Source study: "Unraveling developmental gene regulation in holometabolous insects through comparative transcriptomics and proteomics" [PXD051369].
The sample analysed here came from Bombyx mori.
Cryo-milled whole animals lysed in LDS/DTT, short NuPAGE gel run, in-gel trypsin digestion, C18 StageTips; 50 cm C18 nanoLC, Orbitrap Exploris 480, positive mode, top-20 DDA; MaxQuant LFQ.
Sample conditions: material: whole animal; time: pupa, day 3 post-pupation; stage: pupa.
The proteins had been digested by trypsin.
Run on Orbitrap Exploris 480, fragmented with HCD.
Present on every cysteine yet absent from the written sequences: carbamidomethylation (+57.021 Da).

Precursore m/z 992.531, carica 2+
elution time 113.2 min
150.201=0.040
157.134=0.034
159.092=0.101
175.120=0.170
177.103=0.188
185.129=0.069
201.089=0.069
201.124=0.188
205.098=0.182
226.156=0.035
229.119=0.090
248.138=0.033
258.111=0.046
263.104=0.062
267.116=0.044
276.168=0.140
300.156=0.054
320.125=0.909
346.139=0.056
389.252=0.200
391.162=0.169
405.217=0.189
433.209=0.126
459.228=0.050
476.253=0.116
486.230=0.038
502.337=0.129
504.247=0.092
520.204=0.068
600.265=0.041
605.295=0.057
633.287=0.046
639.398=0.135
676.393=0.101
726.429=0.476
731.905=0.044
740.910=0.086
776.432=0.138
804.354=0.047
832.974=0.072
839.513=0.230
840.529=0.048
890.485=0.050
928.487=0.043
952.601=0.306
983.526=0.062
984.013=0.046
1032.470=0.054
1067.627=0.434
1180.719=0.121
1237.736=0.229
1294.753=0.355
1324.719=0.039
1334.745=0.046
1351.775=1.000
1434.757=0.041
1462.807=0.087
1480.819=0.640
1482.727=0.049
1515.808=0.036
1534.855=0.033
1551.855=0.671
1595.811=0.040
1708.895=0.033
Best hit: GFDIAEGGGIDLISHIITR
Confidence in the match: near certain, 99%
Modified residues: none
Calculated monoisotopic mass: 1983.0425 Da
Intensity explained: 90%
Precursor neutral mass: 1983.047 Da
Stretches of unproven order: G1-F2
Explained peaks:
150.201=0.040 none
157.134=0.034 internal IA-28
159.092=0.101 none
175.120=0.170 y1
177.103=0.188 a2
185.129=0.069 internal IA
201.089=0.069 internal AE
201.124=0.188 internal IS
205.098=0.182 b2
226.156=0.035 none
229.119=0.090 internal DI
248.138=0.033 none
258.111=0.046 internal AEG
263.104=0.062 internal FD
267.116=0.044 none
276.168=0.140 y2
300.156=0.054 internal DIA
320.125=0.909 b3
346.139=0.056 none
389.252=0.200 y3
391.162=0.169 none
405.217=0.189 a4
433.209=0.126 b4
459.228=0.050 none
476.253=0.116 a5
486.230=0.038 none
502.337=0.129 y4
504.247=0.092 b5
520.204=0.068 none
600.265=0.041 none
605.295=0.057 a6
633.287=0.046 b6
639.398=0.135 y5
676.393=0.101 y13(2+)
726.429=0.476 y6
731.905=0.044 y14-18(2+)
740.910=0.086 y14(2+)
776.432=0.138 y15(2+)
804.354=0.047 b9
832.974=0.072 y16(2+)
839.513=0.230 y7
840.529=0.048 none
890.485=0.050 y17(2+)
928.487=0.043 none
952.601=0.306 y8
983.526=0.062 prec-18(2+)
984.013=0.046 prec-17(2+)
1032.470=0.054 b11
1067.627=0.434 y9
1180.719=0.121 y10
1237.736=0.229 y11
1294.753=0.355 y12
1324.719=0.039 none
1334.745=0.046 y13-17
1351.775=1.000 y13
1434.757=0.041 none
1462.807=0.087 y14-18
1480.819=0.640 y14
1482.727=0.049 b15
1515.808=0.036 none
1534.855=0.033 none
1551.855=0.671 y15
1595.811=0.040 b16
1708.895=0.033 b17